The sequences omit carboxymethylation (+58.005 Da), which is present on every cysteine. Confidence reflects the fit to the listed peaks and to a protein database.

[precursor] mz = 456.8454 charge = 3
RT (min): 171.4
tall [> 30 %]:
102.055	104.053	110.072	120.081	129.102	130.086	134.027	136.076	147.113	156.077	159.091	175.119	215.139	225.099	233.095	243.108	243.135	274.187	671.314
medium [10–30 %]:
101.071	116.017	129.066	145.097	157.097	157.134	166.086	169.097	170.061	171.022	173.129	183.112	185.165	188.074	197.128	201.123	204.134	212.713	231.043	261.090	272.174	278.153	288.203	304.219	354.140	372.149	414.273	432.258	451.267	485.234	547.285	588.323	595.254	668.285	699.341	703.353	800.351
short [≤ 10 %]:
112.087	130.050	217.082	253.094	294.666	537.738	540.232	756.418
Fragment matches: E immonium 102.06, H immonium 110.07, R-NH3 immonium 112.09, a1 134.03, Y immonium 136.08, y1 175.12, y2 288.20, y4^2+ 294.67, y3 451.27, y8-H2O^2+ 537.74, y4 588.32, y9-H2O^2+ 595.25, y5 703.35
Candidate: CDECVDHYLR (near certain)
Formula: C55H81N15O22S2 | Matched intensity: 23% | Bond coverage: 5 of 9 | Precursor neutral mass: 1367.514 Da

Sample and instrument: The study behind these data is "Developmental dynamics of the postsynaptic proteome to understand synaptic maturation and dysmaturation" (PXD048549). Species listed for the study: Callithrix jacchus and Mus musculus. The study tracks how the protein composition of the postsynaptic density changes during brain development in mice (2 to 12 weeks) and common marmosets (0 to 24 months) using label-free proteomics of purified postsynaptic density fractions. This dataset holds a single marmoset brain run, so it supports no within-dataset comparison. Postsynaptic density purified by differential and sucrose gradient centrifugation; reduction, carboxymethylation, desalting, trypsin digestion; nano-LC C18 250 min gradient on Q Exactive HF-X, positive mode, top-10 data-dependent acquisition, label-free quantification. Sample conditions: health: normal; time: adult; extract: postsynaptic density fraction. Proteins were cut into peptides with trypsin. Which instrument and fragmentation? Q Exactive HF-X and HCD.